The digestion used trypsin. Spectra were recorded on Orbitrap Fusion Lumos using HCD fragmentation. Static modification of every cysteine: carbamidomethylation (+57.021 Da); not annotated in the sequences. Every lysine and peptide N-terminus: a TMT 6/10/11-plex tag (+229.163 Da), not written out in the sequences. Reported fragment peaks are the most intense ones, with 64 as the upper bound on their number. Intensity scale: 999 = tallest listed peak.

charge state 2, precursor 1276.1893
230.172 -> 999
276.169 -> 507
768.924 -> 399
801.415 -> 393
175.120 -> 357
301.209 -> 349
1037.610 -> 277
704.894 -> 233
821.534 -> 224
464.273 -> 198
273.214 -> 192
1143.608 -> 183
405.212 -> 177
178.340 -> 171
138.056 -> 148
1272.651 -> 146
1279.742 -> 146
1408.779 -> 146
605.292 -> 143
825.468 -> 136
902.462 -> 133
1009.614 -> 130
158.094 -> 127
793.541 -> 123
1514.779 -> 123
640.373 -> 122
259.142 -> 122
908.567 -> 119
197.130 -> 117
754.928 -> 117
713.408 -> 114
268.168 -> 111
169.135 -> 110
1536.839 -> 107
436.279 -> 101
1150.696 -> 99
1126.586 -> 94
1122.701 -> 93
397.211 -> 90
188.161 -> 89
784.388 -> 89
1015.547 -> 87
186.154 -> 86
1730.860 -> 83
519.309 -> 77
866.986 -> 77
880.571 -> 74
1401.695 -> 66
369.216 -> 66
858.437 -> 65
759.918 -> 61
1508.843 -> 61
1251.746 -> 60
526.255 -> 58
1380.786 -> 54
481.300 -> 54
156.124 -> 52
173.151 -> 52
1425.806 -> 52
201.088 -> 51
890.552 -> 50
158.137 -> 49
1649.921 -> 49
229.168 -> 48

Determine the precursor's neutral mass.
It comes to 2550.364 Da, via (m/z − 1.00728) × 2.

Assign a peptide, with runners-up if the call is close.
AYKSELEEQLTPVAEETR
Probability: 99%

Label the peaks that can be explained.
y1 175.120
y2 276.169
y3 405.212
y5 605.292
y7 801.415
y8 902.462
y9 1015.547
y10 1143.608
y11 1272.651
y12 1401.695
y13 1514.779
y15 1730.860
b1 301.209
b2 464.273
b3 821.534
b4 908.567
b5 1037.610
b6 1150.696
b7 1279.742
b8 1408.779
b9 1536.839
b9 2+ 768.924
b10 1649.921
b10 2+ 825.468
y1-NH3 158.094
y2-NH3 259.142
y7-NH3 784.388
y10-NH3 1126.586
b4-H2O 890.552
b9-H2O 2+ 759.918
b11-H2O 2+ 866.986
a1 273.214
a2 436.279
a3 793.541
a4 880.571
a5 1009.614
a6 1122.701
a7 1251.746
a8 1380.786
a9 1508.843
int PV-CO 169.135
int PV 197.130
int AE 201.088
int PVA 268.168
int TPVA 369.216
int PVAE 397.211
int PVAEE 526.255
intact tag 230.172

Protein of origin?
Apolipoprotein E (APOE, P02649, Homo sapiens), residues 91 to 108.

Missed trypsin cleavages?
1; cleavage was missed after K3.